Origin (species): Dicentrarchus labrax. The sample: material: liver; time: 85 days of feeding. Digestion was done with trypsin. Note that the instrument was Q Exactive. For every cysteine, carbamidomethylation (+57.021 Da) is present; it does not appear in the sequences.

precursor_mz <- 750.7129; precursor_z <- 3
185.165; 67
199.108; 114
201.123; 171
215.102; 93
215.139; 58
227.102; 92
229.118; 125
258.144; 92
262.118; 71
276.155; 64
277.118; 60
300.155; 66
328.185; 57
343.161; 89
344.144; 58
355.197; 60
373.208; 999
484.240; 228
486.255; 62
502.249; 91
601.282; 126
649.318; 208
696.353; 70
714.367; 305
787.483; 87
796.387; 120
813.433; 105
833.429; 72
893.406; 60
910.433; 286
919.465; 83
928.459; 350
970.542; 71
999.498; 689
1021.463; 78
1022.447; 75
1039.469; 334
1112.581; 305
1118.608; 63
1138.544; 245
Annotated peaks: 276.16 [y2+], 373.21 [y3+], 502.25 [y4+], 649.32 [y5+], 796.39 [y6+], 910.43 [y7+], 1039.47 [y8+], 1138.54 [y9+], 258.14 [b2+], 486.26 [b4+], 601.28 [b5+], 714.37 [b6+], 813.43 [b7+], 928.46 [b8+], 999.50 [b9+], 1112.58 [b10+], 355.20 [y3-H2O+], 484.24 [y4-H2O+], 893.41 [y7-NH3+], 1021.46 [y8-H2O+], 1022.45 [y8-NH3+], 696.35 [b6-H2O+], 199.11 [EP-CO internal], 201.12 [LD-CO internal], 215.10 [VD internal], 227.10 [EP internal], 229.12 [LD internal], 262.12 [NF internal], 277.12 [FE internal], 300.16 [DAI internal], 328.19 [DLV internal], 343.16 [VEN internal], 344.14 [LDD internal]
Best candidate: KELDDLVDAIVENFFEPEK
Probability: 99%
PTMs: none
Formula: C102H156N22O35
Mass error: +2.9 ppm
Share of listed intensity explained: 92%
Bonds covered: 15 of 18
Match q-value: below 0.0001
Source protein: Phosphoglucomutase 2 (pgm2, A0A8C4IV70)
Residues: 589-607
Organism: Dicentrarchus labrax
Observed mass: 2249.117 Da
Residues whose order the peaks leave open: K1-E2, L3-D4, E18-K19